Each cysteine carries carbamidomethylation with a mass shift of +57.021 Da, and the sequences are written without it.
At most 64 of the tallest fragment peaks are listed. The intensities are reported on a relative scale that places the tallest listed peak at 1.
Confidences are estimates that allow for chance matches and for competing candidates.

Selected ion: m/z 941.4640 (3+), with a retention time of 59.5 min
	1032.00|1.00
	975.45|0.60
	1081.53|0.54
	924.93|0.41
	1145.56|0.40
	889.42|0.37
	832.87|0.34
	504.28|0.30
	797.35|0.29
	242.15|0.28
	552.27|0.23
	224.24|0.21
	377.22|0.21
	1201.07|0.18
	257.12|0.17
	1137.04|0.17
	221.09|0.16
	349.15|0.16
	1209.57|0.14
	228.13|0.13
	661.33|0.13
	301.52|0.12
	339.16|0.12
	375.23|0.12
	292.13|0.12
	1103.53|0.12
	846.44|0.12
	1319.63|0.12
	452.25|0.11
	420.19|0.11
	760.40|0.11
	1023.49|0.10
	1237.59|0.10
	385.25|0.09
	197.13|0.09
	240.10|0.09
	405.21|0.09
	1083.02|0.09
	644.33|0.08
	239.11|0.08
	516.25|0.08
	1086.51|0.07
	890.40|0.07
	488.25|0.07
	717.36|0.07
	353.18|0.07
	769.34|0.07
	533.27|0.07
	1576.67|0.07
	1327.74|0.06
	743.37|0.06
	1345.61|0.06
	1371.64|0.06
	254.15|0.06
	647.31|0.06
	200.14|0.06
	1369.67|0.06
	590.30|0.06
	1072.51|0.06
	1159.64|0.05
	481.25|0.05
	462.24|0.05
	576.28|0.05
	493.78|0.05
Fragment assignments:
- y3, 375.23
- y4, 504.28
- y7, 846.44
- y8++, 488.25
- y9, 1103.53
- y9++, 552.27
- y11, 1319.63
- y14++, 797.35
- y15++, 832.87
- y16++, 889.42
- y17++, 924.93
- y18++, 975.45
- y19++, 1032.00
- y20++, 1081.53
- y21++, 1145.56
- y22++, 1209.57
- b3, 242.15
- b4, 405.21
- b5, 533.27
- b6, 661.33
- b7, 760.40
- y9-NH3, 1086.51
- y14-NH3, 1576.67
- y19-NH3++, 1023.49
- y20-H2O++, 1072.51
- y21-NH3++, 1137.04
- y22-NH3++, 1201.07
- b5-NH3, 516.25
- b7-NH3, 743.37
- a4, 377.22
- internal QV-CO, 200.14
- internal GY, 221.09
- internal QV, 228.13
- internal QQ, 257.12
- internal YQ, 292.13
- internal GYQ, 349.15
- internal VLTA, 385.25
- internal YQQ, 420.19
- internal LGYQ, 462.24
Putative peptide: ALGYQQVLTALAGGCTDQEARDETVR
Confidence: confident, 99%
Lower-ranked matches: -
Mods: only the fixed ones
Elemental formula: C117H192N36O43S
Precursor error: +1.3 ppm
Share of listed intensity explained: 80%
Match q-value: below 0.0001
Observed mass: 2821.370 Da
Order taken from the database: A1-G3, G13-C15, T16-D17, A20-D22, T24-R26

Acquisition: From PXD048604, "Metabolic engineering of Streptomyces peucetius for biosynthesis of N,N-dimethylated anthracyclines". The sample under study is from Streptomyces peucetius subsp. caesius. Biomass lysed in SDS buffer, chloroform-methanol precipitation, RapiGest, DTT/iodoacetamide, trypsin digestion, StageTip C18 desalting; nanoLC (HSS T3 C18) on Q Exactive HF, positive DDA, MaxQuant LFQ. Protease for the digest: trypsin. For these measurements the instrument was Q Exactive HF and fragmentation was done by HCD.